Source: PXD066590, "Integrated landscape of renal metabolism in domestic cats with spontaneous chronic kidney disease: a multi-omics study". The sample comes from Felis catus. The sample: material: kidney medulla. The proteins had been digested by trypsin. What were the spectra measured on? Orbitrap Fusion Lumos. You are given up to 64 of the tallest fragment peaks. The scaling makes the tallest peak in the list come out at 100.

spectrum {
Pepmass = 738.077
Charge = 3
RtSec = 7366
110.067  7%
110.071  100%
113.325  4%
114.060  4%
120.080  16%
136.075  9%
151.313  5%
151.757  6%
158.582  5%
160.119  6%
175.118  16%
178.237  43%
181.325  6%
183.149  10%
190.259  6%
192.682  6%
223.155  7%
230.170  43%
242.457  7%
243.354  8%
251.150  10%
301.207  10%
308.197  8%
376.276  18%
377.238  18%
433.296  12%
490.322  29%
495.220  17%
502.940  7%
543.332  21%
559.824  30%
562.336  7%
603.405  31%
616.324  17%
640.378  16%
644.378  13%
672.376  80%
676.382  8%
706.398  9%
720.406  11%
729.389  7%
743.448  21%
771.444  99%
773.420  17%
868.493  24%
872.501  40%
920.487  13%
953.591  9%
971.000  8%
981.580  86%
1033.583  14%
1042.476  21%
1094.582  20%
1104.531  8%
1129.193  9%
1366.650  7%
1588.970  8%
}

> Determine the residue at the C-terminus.
Arginine, written R.

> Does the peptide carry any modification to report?
The answer is yes: a TMT 6/10/11-plex tag on the N-terminus.

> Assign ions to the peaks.
110.071	imm H
158.582	y3-NH3 2+
175.118	y1
223.155	int. IH-CO
230.170	cleaved tag
251.150	int. IH
301.207	b1
308.197	int. PPL
495.220	int. HIED
543.332	b3
559.824	b8 2+
616.324	y11 2+
640.378	y6
644.378	a4
672.376	b4
720.406	y7-NH3
729.389	b11-H2O 2+
743.448	a5
771.444	b5
868.493	b6
953.591	a7
981.580	b7
1094.582	y10

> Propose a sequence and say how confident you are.
1. (+229.16)-ALEEVPIHIEDPPLPSAR [firm, 99%]

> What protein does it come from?
Capping protein regulator and myosin 1 linker 1 (CARMIL1, A0ABI7YL61), residues 955 to 972.

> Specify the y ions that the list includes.
y1, y6, y10 and y11.